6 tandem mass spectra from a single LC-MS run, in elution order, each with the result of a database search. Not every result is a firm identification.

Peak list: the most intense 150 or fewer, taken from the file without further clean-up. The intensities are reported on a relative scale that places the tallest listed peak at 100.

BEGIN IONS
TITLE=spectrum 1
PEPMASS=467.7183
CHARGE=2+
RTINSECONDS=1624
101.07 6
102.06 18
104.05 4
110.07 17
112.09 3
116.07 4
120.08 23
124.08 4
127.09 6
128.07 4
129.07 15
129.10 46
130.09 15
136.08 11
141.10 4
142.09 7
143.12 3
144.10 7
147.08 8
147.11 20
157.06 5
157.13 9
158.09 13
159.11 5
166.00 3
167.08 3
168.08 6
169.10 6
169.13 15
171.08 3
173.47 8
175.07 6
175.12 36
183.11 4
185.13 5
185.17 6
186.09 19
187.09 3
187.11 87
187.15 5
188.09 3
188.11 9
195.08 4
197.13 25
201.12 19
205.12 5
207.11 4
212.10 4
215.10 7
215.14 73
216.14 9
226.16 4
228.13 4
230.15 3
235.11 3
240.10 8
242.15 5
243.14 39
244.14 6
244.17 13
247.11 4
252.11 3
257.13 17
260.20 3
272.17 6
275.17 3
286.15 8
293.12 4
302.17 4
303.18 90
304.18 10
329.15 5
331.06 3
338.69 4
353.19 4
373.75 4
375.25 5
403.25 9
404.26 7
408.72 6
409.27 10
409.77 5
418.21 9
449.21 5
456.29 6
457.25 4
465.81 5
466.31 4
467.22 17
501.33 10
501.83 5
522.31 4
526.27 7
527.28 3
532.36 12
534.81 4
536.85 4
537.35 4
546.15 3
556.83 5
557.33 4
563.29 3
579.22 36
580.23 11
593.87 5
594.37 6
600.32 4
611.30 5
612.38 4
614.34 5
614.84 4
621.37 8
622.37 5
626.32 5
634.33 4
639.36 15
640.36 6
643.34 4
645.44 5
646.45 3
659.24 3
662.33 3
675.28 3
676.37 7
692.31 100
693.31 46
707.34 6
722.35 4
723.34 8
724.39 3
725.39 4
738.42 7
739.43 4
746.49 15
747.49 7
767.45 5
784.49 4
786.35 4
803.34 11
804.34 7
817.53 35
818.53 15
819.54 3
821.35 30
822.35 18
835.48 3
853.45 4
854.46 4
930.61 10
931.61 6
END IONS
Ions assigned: [(101.07, "Q immonium"), (102.06, "E immonium"), (112.09, "R-NH3 immonium"), (158.09, "y1-NH3"), (175.12, "y1"), (215.14, "a2"), (216.14, "a2 isotope"), (243.14, "b2"), (244.14, "b2 isotope"), (286.15, "y2-NH3"), (303.18, "y2"), (304.18, "y2 isotope"), (418.21, "y3"), (579.22, "y4"), (580.23, "y4 isotope"), (675.28, "y5-NH3"), (692.31, "y5"), (693.31, "y5 isotope"), (803.34, "y6-H2O"), (804.34, "y6-H2O isotope"), (821.35, "y6"), (822.35, "y6 isotope")]
Assignment: LELC[Carboxymethyl]DQR
Assignment confidence: 0.99
Formula: C37H63N11O15S; Intensity explained: 37%; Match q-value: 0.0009

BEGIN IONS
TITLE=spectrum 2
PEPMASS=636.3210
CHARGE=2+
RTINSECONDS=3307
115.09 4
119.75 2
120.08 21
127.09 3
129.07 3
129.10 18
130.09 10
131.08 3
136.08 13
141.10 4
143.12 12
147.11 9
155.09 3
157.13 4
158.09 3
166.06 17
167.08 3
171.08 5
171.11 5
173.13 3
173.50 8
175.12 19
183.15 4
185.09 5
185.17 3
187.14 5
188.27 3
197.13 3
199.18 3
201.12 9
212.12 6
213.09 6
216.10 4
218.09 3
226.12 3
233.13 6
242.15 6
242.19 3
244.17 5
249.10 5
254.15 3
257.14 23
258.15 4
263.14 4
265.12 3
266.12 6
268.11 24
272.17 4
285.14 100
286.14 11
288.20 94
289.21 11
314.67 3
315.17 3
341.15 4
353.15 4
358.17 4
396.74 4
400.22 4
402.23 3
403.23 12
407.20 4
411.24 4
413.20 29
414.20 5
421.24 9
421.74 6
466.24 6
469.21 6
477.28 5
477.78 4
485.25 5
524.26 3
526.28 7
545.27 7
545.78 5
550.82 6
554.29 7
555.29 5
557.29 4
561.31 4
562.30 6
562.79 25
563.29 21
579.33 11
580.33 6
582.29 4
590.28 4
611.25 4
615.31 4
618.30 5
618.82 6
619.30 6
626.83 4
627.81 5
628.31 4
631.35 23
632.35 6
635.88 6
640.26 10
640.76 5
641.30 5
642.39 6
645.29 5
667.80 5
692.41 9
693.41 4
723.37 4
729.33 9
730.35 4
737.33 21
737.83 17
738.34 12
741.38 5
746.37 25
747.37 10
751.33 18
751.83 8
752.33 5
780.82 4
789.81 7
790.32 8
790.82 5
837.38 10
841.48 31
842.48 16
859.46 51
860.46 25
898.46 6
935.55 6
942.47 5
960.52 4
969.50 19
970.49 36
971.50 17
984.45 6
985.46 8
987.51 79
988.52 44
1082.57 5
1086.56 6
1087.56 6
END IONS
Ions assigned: [(120.08, "F immonium"), (158.09, "y1-NH3"), (175.12, "y1"), (242.15, "int. QL"), (257.14, "a2"), (258.15, "a2 isotope"), (266.12, "int. HQ"), (285.14, "b2"), (286.14, "b2 isotope"), (288.20, "y2"), (289.21, "y2 isotope"), (403.23, "y3"), (413.20, "b3"), (414.20, "b3 isotope"), (485.25, "y8-H2O^2+"), (526.28, "b4"), (562.79, "y9^2+"), (563.29, "y9^2+ isotope"), (627.81, "p-NH3^2+"), (628.31, "p-NH3^2+ isotope"), (631.35, "y5"), (632.35, "y5 isotope"), (641.30, "b5"), (746.37, "y6"), (747.37, "y6 isotope"), (859.46, "y7"), (860.46, "y7 isotope"), (969.50, "y8-H2O"), (970.49, "y8-NH3"), (971.50, "y8-NH3 isotope"), (984.45, "b8"), (987.51, "y8"), (988.52, "y8 isotope")]
Assignment: FHQLDIDDLR
Assignment confidence: 0.99
Formula: C56H86N16O18; Intensity explained: 52%; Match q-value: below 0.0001

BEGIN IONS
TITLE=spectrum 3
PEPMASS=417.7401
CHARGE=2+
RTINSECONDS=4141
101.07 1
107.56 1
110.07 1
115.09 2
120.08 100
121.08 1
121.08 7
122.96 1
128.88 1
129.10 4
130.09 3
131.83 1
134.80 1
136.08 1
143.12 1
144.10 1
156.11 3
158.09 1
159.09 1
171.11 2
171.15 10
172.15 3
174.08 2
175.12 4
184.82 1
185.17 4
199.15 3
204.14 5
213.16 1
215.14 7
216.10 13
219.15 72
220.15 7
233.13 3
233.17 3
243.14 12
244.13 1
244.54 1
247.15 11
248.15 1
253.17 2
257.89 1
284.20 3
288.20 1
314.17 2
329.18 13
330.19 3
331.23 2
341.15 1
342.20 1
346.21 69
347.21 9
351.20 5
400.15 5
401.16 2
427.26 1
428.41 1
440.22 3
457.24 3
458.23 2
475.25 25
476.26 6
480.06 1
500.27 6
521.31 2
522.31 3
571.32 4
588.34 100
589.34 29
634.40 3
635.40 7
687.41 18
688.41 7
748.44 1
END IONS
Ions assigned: [(101.07, "Q immonium"), (120.08, "F immonium"), (121.08, "F immonium isotope"), (129.10, "y1-H2O"), (130.09, "y1-NH3"), (215.14, "int. LE-CO"), (219.15, "a2"), (220.15, "a2 isotope"), (243.14, "int. LE"), (247.15, "b2"), (248.15, "b2 isotope"), (329.18, "y3-NH3"), (330.19, "y3-NH3 isotope"), (346.21, "y3"), (347.21, "y3 isotope"), (457.24, "y4-H2O"), (458.23, "y4-NH3"), (475.25, "y4"), (476.26, "y4 isotope"), (571.32, "y5-NH3"), (588.34, "y5"), (589.34, "y5 isotope")]
Assignment: VFLEAQK
Assignment confidence: 0.80

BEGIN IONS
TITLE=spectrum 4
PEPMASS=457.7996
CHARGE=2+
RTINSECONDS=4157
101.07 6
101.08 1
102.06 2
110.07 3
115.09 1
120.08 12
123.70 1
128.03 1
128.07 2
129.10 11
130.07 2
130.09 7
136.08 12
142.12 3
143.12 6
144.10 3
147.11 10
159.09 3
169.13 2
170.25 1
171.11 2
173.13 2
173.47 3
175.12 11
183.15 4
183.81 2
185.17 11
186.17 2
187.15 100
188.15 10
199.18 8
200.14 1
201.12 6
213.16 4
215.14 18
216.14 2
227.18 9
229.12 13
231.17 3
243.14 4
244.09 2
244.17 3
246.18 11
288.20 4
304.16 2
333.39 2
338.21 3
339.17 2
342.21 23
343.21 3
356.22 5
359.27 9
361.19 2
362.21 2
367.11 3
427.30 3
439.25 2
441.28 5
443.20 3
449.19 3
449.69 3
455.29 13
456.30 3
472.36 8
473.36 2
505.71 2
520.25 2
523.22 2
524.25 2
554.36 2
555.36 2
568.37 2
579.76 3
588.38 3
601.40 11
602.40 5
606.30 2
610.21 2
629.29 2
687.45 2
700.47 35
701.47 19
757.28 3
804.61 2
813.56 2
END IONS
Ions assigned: [(102.06, "E immonium"), (129.10, "y1-H2O"), (130.09, "y1-NH3"), (147.11, "y1"), (185.17, "int. LV-CO"), (186.17, "int. LV-CO isotope"), (187.15, "a2"), (188.15, "a2 isotope"), (199.18, "int. IL-CO"), (201.12, "int. VE-CO"), (213.16, "int. LV"), (215.14, "b2"), (216.14, "b2 isotope"), (227.18, "int. IL"), (229.12, "int. VE"), (243.14, "int. EI"), (246.18, "y2"), (338.21, "int. EIL-H2O"), (342.21, "int. LVE"), (343.21, "int. LVE isotope"), (356.22, "int. EIL"), (359.27, "y3"), (455.29, "int. LVEI"), (456.30, "int. LVEI isotope"), (472.36, "y4"), (473.36, "y4 isotope"), (601.40, "y5"), (602.40, "y5 isotope"), (700.47, "y6"), (701.47, "y6 isotope"), (813.56, "y7")]
Assignment: TLVEILVK
Assignment confidence: 0.99
Formula: C43H79N9O12; Intensity explained: 70%; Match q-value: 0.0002

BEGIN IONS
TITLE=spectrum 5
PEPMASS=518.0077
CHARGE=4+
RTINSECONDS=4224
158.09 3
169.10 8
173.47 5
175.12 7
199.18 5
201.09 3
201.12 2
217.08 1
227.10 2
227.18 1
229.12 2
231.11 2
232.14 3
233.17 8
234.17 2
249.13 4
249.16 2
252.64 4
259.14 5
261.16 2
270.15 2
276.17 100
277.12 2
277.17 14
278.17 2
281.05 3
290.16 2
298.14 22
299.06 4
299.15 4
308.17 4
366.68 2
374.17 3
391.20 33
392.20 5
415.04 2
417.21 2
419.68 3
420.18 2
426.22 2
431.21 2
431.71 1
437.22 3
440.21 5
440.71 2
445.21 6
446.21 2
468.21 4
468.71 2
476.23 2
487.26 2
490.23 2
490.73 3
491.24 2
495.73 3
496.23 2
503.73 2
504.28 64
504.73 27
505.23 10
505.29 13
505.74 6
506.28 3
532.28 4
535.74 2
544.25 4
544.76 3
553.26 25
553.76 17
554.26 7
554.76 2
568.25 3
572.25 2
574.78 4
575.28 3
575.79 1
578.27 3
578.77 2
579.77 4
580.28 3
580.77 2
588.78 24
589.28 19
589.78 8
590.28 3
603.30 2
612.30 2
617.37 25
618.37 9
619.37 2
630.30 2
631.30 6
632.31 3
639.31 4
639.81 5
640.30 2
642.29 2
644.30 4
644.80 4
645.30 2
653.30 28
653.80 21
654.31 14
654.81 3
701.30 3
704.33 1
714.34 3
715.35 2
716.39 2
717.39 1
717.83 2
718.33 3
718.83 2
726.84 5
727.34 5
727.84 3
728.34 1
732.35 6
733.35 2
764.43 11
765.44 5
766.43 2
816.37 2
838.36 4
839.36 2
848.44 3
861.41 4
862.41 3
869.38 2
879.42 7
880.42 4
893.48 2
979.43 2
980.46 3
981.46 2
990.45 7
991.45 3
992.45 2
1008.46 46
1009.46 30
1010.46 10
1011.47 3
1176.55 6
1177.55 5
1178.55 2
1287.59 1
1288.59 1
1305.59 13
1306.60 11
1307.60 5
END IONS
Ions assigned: [(158.09, "y1-NH3"), (169.10, "int. PA"), (175.12, "y1"), (199.18, "int. II-CO"), (201.09, "int. AE"), (201.12, "int. ID-CO"), (217.08, "int. DT"), (227.10, "int. EP"), (227.18, "int. II"), (229.12, "int. ID"), (231.11, "int. TF-H2O"), (233.17, "int. FI-CO"), (234.17, "int. FI-CO isotope"), (249.13, "int. TF"), (252.64, "y4^2+"), (259.14, "y2-NH3"), (261.16, "int. FI"), (276.17, "y2"), (277.12, "int. FE"), (277.17, "y2 isotope"), (278.17, "y2 2nd isotope"), (290.16, "b3-H2O"), (298.14, "int. EPA"), (299.15, "int. EPA isotope"), (308.17, "b3"), (366.68, "b7^2+"), (374.17, "y3-NH3"), (391.20, "y3"), (392.20, "y3 isotope"), (431.21, "b8-H2O^2+"), (431.71, "b8-H2O^2+ isotope"), (437.22, "b4"), (440.21, "b8^2+"), (440.71, "b8^2+ isotope"), (445.21, "int. FEPA"), (446.21, "int. FEPA isotope"), (476.23, "b5-H2O"), (495.73, "b9-H2O^2+"), (496.23, "b9-H2O^2+ isotope"), (504.28, "y4"), (504.73, "b9^2+"), (505.29, "y4 isotope"), (544.25, "b10-H2O^2+"), (544.76, "b10-H2O^2+ isotope"), (553.26, "b10^2+"), (553.76, "b10^2+ isotope"), (554.26, "b10^2+ 2nd isotope"), (554.76, "b10^2+ 3rd isotope"), (579.77, "b11-H2O^2+"), (580.28, "b11-H2O^2+ isotope"), (580.77, "b11-H2O^2+ 2nd isotope"), (588.78, "b11^2+"), (589.28, "b11^2+ isotope"), (589.78, "b11^2+ 2nd isotope"), (590.28, "b11^2+ 3rd isotope"), (603.30, "a6"), (617.37, "y5"), (618.37, "y5 isotope"), (619.37, "y5 2nd isotope"), (631.30, "b6"), (632.31, "b6 isotope"), (644.30, "b12-H2O^2+"), (644.80, "b12-H2O^2+ isotope"), (645.30, "b12-H2O^2+ 2nd isotope"), (653.30, "b12^2+"), (653.80, "b12^2+ isotope"), (654.31, "b12^2+ 2nd isotope"), (654.81, "b12^2+ 3rd isotope"), (714.34, "b7-H2O"), (715.35, "b7-H2O isotope"), (717.83, "b13-H2O^2+"), (718.33, "b13-H2O^2+ isotope"), (718.83, "b13-H2O^2+ 2nd isotope"), (726.84, "b13^2+"), (727.34, "b13^2+ isotope"), (727.84, "b13^2+ 2nd isotope"), (732.35, "b7"), (733.35, "b7 isotope"), (764.43, "y6"), (765.44, "y6 isotope"), (766.43, "y6 2nd isotope"), (861.41, "b8-H2O"), (862.41, "b8-H2O isotope"), (879.42, "b8"), (880.42, "b8 isotope"), (893.48, "y7"), (990.45, "b9-H2O"), (991.45, "b9-H2O isotope"), (992.45, "b9-H2O 2nd isotope"), (1008.46, "b9"), (1009.46, "b9 isotope"), (1010.46, "b9 2nd isotope"), (1011.47, "b9 3rd isotope"), (1176.55, "b11"), (1177.55, "b11 isotope"), (1178.55, "b11 2nd isotope"), (1287.59, "b12-H2O"), (1288.59, "b12-H2O isotope"), (1305.59, "b12"), (1306.60, "b12 isotope"), (1307.60, "b12 2nd isotope")]
Assignment: GLHEGHTFEPAEFIIDTR
Assignment confidence: 0.99
Formula: C93H137N25O29; Intensity explained: 86%; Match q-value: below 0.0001

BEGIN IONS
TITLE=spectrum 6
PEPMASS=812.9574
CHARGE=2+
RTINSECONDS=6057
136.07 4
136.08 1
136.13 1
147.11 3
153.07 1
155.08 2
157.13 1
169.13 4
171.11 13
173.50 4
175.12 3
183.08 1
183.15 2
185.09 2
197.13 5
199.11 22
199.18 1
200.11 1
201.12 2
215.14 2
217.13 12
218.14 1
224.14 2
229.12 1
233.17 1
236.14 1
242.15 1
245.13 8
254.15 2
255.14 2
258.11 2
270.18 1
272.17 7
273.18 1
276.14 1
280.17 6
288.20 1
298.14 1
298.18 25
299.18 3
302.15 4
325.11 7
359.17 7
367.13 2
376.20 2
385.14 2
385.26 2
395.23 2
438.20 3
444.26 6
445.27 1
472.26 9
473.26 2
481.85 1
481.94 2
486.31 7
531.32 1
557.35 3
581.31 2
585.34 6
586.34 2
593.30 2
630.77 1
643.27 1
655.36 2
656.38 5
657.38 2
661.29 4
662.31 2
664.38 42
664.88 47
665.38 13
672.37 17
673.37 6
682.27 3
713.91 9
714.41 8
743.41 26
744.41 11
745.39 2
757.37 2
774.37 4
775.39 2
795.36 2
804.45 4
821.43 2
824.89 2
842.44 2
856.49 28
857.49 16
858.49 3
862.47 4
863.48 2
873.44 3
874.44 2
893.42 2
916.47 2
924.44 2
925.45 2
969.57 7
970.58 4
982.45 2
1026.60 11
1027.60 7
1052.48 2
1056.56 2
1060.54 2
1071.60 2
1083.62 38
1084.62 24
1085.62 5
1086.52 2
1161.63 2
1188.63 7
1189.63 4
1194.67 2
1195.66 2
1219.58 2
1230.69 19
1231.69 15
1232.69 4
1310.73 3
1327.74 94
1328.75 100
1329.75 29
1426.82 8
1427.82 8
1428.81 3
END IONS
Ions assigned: [(169.13, "int. PV-CO"), (171.11, "a2"), (175.12, "y1"), (197.13, "int. PV"), (199.11, "b2"), (200.11, "b2 isotope"), (215.14, "int. TL"), (217.13, "int. PF-CO"), (218.14, "int. PF-CO isotope"), (242.15, "int. LAG"), (245.13, "int. PF"), (255.14, "y2-NH3"), (258.11, "int. AGE"), (270.18, "a3"), (272.17, "y2"), (273.18, "y2 isotope"), (280.17, "b3-H2O"), (298.18, "b3"), (299.18, "b3 isotope"), (302.15, "int. PFG"), (359.17, "int. PFGG"), (385.26, "y3"), (395.23, "b4"), (472.26, "int. PFGGL"), (473.26, "int. PFGGL isotope"), (486.31, "y4"), (581.31, "b6-H2O"), (585.34, "int. PFGGLL"), (655.36, "y13-H2O^2+"), (664.38, "y13^2+"), (664.88, "y13^2+ isotope"), (665.38, "y13^2+ 2nd isotope"), (672.37, "y6"), (673.37, "y6 isotope"), (713.91, "y14^2+"), (714.41, "y14^2+ isotope"), (743.41, "y7"), (744.41, "y7 isotope"), (804.45, "p-NH3^2+"), (856.49, "y8"), (857.49, "y8 isotope"), (858.49, "y8 2nd isotope"), (969.57, "y9"), (970.58, "y9 isotope"), (1026.60, "y10"), (1027.60, "y10 isotope"), (1083.62, "y11"), (1084.62, "y11 isotope"), (1085.62, "y11 2nd isotope"), (1230.69, "y12"), (1231.69, "y12 isotope"), (1232.69, "y12 2nd isotope"), (1327.74, "y13"), (1328.75, "y13 isotope"), (1329.75, "y13 2nd isotope"), (1426.82, "y14"), (1427.82, "y14 isotope"), (1428.81, "y14 2nd isotope")]
Assignment: TPVPFGGLLAGETLPR
Assignment confidence: 0.99
Formula: C75H121N19O21; Intensity explained: 83%; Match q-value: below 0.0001

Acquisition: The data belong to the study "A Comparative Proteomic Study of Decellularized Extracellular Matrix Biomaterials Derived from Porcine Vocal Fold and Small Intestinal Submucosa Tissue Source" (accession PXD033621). Source organism: Sus scrofa. Sample conditions: material: vocal fold; treatment: decellularized. Proteins were cut into peptides with trypsin. Acquisition was done on Orbitrap Fusion.